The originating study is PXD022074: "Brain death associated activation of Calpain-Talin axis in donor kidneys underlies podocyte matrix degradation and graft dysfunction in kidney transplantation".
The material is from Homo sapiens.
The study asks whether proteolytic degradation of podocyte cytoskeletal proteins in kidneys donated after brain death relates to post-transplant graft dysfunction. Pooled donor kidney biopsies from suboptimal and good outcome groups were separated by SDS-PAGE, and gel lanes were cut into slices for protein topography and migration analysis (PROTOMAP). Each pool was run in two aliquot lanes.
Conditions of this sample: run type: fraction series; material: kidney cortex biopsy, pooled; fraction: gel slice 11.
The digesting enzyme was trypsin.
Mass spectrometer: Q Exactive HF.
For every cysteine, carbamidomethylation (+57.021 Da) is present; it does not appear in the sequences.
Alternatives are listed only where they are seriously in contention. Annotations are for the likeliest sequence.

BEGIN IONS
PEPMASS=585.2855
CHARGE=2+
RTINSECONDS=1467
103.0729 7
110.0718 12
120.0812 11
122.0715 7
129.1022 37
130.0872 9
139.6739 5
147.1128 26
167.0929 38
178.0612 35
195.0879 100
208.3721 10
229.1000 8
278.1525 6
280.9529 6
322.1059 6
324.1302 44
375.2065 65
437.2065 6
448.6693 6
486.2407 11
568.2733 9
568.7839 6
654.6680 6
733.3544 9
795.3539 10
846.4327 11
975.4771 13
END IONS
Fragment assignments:
147.1128,y1 +K
278.1525,y2 +M
375.2065,y3 +P
733.3544,y6 +TEQ
846.4327,y7 +I
975.4771,y8 +E
195.0879,b2 +GH
324.1302,b3 +E
437.2065,b4 +I
795.3539,b7 +TEQ
129.1022,y1-H2O
130.0872,y1-NH3
486.2407,y4-NH3
167.0929,a2
229.1000,PM internal
110.0718,imm H
Peptide call: GHEITEQPMK, firm, 99%
Modifications: none | Matched intensity: 78% | Bonds covered: 6 of 9 | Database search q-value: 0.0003 | From protein: Arylsulfatase F (ARSF, P54793) | Protein positions: 250-259 | Taxon: Homo sapiens | Measured neutral mass: 1168.556 Da | Residues whose order the peaks leave open: G1-H2, T5-Q7